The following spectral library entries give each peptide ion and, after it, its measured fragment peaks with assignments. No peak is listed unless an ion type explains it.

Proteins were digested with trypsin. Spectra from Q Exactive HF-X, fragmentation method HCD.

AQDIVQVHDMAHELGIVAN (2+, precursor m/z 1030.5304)
110.073 62 immonium H
133.063 67 y(1)
171.115 48 internal LG
200.106 132 b(2)
204.101 80 y(2)
213.163 63 internal IV
228.138 51 internal VQ
270.186 66 internal GIV
300.160 78 internal ELG
303.171 63 y(3)
315.134 270 b(3)
341.224 81 internal IVQ
399.230 53 y(4)-NH3
400.225 117 a(4)
428.219 162 b(4)
499.295 53 a(5)
527.289 103 b(5)
586.369 46 y(6)
655.350 56 b(6)
673.329 90 b(12) 2+
737.850 281 b(13) 2+
794.392 188 b(14) 2+
822.906 999 b(15) 2+
879.448 485 b(16) 2+
928.984 287 b(17) 2+
964.506 151 b(18) 2+
1006.511 53 b(9)
1021.523 56 parent-H2O 2+
1022.017 130 parent-NH3 2+
1137.557 49 b(10)
1208.591 87 b(11)
1306.646 108 y(12)
1345.658 54 b(12)
1405.714 55 y(13)
1474.703 73 b(13)
1587.791 47 b(14)
Certainty: 99%

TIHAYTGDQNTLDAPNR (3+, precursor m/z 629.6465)
101.073 137 immonium Q
110.073 150 immonium H
136.078 109 immonium Y
175.122 372 y(1)
187.147 194 a(2)
215.142 70 b(2)
352.204 201 b(3)
369.194 78 y(3)-NH3
386.220 381 y(3)
423.242 154 b(4)
430.208 88 b(8) 2+
457.259 689 y(4)
572.287 999 y(5)
586.310 115 b(5)
592.779 119 b(11)-H2O 2+
601.782 85 b(11) 2+
685.373 436 y(6)
687.362 72 b(6)
786.423 169 y(7)
859.407 171 b(8)
883.445 74 y(8)-NH3
900.469 135 y(8)
987.467 137 b(9)
1101.519 67 b(10)
Certainty: 99%

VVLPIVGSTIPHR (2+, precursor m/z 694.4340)
110.073 19 immonium H
171.152 338 a(2)
175.122 98 y(1)
183.152 485 internal LP-CO
185.168 39 internal VL-CO
199.147 982 b(2)
211.147 519 internal LP
213.163 30 internal VL
310.217 233 internal VLP
312.183 18 y(2)
312.232 147 b(3)
324.233 77 internal LPI
367.238 37 internal PIVG
392.209 28 y(3)-NH3
409.236 374 y(3)
409.289 68 b(4)
423.302 62 internal VLPI
433.752 67 y(8) 2+
454.270 22 internal PIVGS
490.293 36 y(9) 2+
522.318 41 y(4)
529.815 40 y(10)-H2O 2+
538.822 866 y(10) 2+
595.365 268 y(11) 2+
621.441 30 b(6)
623.372 77 y(5)
710.405 131 y(6)
767.426 756 y(7)
866.496 690 y(8)
979.584 153 y(9)
1076.636 999 y(10)
1189.721 99 y(11)
Certainty: 99%